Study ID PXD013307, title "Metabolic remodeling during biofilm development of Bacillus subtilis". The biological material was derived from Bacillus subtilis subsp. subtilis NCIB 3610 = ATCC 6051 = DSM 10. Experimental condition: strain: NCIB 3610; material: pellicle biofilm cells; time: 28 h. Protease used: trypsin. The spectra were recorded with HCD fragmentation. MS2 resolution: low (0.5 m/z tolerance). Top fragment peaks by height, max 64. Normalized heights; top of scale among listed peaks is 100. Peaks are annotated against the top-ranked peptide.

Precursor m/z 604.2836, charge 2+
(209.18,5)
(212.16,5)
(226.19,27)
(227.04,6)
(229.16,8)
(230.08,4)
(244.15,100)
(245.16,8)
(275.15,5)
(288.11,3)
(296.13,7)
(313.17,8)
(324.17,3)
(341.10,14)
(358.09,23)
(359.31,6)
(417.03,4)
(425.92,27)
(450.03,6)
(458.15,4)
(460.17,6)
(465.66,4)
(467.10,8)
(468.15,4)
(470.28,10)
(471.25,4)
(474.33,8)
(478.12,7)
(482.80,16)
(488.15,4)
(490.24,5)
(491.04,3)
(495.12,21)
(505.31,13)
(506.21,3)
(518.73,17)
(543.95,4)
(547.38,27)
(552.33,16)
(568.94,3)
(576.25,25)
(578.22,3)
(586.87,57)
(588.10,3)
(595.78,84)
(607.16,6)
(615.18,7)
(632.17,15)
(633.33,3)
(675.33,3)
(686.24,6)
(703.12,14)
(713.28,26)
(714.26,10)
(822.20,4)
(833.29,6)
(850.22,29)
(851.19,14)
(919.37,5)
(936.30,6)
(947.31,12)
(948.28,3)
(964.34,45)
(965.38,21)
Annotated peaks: 244.15 = y2 | 505.31 = y4 | 576.25 = y5 | 713.28 = y6 | 490.24 = y8++ | 518.73 = y9++ | 547.38 = y10++ | 229.16 = b3 | 495.12 = b5 | 632.17 = b6 | 703.12 = b7 | 964.34 = b9 | 482.80 = b9++ | 488.15 = y4-NH3 | 478.12 = b5-NH3 | 615.18 = b6-NH3 | 686.24 = b7-NH3 | 947.31 = b9-NH3 | 467.10 = a5 | 936.30 = a9 | 341.10 = b4-NH3 or y3-NH3 | 358.09 = b4 or y3 | 425.92 = y7++ or b8++ | 850.22 = b8 or y7 | 506.21 = y4 M+1 | 633.33 = b6 M+1 | 714.26 = y6 M+1 | 948.28 = b9-NH3 M+1 | 965.38 = b9 M+1
Proposed sequence: NGGEHHAFNPK (almost certain)
Modifications: none; Molecular formula: C52H74N18O16; Monoisotopic mass: 1206.5530 Da; Precursor error: -0.3 ppm; Share of listed intensity explained: 60%; Bond coverage: 7 of 10; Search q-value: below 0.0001; Order not shown by the fragments: E4-H5, F8-N9, P10-K11